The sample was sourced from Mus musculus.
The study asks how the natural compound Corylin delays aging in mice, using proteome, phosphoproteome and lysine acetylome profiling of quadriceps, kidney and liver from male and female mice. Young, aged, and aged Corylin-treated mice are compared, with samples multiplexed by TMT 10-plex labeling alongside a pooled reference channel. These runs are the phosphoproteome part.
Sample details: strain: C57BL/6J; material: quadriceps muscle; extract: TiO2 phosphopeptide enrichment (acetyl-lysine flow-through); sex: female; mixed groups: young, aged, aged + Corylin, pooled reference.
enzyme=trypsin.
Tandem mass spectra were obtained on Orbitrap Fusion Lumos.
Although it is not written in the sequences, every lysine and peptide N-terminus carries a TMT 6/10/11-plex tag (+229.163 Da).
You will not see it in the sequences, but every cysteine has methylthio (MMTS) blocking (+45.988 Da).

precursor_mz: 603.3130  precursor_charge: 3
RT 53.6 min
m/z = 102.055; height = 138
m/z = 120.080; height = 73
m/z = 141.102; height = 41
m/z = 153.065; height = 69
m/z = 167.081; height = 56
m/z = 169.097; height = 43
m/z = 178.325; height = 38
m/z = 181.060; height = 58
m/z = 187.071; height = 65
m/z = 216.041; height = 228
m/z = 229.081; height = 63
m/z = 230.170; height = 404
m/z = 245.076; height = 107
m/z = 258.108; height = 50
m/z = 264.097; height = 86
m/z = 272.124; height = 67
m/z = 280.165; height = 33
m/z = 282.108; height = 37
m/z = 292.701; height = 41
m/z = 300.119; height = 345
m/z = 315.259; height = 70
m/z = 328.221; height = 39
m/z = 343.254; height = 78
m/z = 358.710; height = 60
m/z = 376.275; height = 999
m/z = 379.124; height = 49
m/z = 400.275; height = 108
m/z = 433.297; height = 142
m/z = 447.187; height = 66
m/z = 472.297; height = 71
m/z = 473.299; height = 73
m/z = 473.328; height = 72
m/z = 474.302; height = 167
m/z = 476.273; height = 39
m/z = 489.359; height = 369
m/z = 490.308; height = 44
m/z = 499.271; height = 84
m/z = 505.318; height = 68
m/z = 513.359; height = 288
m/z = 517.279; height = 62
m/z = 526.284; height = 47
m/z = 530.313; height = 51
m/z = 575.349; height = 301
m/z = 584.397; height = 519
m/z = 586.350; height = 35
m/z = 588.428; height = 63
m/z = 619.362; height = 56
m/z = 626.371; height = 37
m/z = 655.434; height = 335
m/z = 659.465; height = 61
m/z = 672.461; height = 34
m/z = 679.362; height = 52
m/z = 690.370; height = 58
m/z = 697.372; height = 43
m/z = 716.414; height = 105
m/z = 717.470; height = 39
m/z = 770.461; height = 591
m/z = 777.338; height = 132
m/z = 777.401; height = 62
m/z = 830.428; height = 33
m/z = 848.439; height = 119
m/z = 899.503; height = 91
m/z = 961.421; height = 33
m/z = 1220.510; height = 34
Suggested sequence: M[Oxidation]VVDSAY[Phospho]EVIK
Conf.: confident
Explained intensity: 33%
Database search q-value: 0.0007
Precursor neutral mass: 1806.917 Da
Order taken from the database: M1-V2, V3-D4
Annotation: 102.055 (imm. E); 216.041 (imm. Y(ph)); 230.170 (intact tag); 376.275 (y1); 476.273 (b2); 489.359 (y2); 588.428 (y3); 626.371 (b4-CH4SO); 690.370 (b4); 717.470 (y4); 777.401 (b5); 830.428 (b6-H2O); 848.439 (b6); 1220.510 (b8)